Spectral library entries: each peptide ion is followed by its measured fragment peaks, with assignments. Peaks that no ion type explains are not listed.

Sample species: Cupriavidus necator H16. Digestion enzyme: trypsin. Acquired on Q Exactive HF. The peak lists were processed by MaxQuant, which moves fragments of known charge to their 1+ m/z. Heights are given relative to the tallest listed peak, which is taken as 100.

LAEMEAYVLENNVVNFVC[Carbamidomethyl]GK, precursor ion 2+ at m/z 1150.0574
102.0554 13 immonium E
129.1022 27 y1-H2O
130.0866 10 y1-NH3
136.0757 19 immonium Y
147.1128 14 y1
157.1335 29 a2
185.1292 50 b2
201.0871 42 internal-AE
204.1344 27 y2
261.0916 22 internal-EM
314.1694 51 b3
332.1270 38 internal-AEM
364.1653 100 y3
463.2314 30 y4
610.2964 25 y5
724.3436 42 y6
823.4101 20 y7
1392.6819 15 y12
1393.6731 19 y12 iso1
1491.7555 18 y13
How sure: confident, 99%

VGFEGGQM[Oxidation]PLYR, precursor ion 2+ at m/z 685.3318
102.0551 3 immonium E
104.0533 3 immonium M
120.0810 100 immonium F
129.1022 6 a2
136.0757 5 immonium Y
157.0970 5 b2
175.1190 8 y1
177.1023 15 internal-GF-CO
186.0877 3 internal-GQ
205.0973 7 internal-GF
243.1098 2 internal-GGQ
249.1227 6 internal-FE-CO
277.1171 5 internal-FE
304.1650 4 b3
334.1374 3 internal-GFE
338.1814 4 y2
548.3223 13 y4
695.3574 3 y5
816.4386 4 y7-CH4SO
873.4581 16 y8-CH4SO
880.4359 2 y7
937.4545 14 y8
1066.4919 4 y9
1206.5907 2 y11-CH4SO
How sure: confident, 99%